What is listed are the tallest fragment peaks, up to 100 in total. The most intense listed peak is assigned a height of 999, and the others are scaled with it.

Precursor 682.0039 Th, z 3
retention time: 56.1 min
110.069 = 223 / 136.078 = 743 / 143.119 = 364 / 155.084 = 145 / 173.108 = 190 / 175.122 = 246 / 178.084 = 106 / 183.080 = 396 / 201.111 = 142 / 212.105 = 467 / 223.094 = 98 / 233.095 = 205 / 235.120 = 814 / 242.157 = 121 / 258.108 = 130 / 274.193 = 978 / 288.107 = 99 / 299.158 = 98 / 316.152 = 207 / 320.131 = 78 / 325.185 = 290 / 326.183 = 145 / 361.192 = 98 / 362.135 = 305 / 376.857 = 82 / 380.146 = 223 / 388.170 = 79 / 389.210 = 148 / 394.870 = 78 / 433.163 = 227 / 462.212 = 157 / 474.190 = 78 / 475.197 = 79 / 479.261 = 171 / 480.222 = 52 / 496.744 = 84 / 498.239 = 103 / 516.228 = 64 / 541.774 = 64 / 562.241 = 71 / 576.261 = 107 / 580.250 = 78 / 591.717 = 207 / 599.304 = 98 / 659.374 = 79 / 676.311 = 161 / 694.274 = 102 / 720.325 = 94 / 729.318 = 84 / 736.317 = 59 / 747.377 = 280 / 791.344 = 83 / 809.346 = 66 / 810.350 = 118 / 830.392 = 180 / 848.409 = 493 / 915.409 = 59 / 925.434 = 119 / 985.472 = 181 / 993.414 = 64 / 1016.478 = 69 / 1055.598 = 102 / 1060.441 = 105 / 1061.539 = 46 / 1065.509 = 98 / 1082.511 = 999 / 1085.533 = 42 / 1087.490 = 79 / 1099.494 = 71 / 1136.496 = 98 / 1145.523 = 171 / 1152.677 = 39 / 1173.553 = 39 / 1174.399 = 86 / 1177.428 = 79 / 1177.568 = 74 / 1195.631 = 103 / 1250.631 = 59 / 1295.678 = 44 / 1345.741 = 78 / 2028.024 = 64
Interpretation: EAGIYSEVIPHTATADDVR
Posterior probability: 0.90
Not ruled out: -
Modifications: none | Cleavages seen: 8 of 18 | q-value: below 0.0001 | Species: Corynebacterium glutamicum | Neutral mass: 2042.990 Da | Residues whose order the peaks leave open: E1-G3, I4-I9, A13-D16
Peak annotations:
ion	m/z
immonium H	110.069
immonium Y	136.078
y1+	175.122
b2-H2O+	183.080
b3+	258.108
y2+	274.193
internal SEV	316.152
internal YSE-H2O	362.135
internal YSE	380.146
y3+	389.210
y10++	541.774
y7+	747.377
y8-H2O+	830.392
y8+	848.409
y9+	985.472
y10-NH3+	1065.509
y10+	1082.511

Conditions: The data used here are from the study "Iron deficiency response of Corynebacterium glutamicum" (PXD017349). Sampled organism(s): Corynebacterium glutamicum ATCC 13032. Sample conditions: strain: ATCC 13032; genotype: wild type; material: cells; medium: glucose minimal medium; time: late exponential phase; treatment: regular iron; dose: 36 µM iron. Proteolytic enzyme: trypsin. Data acquired on TripleTOF 6600.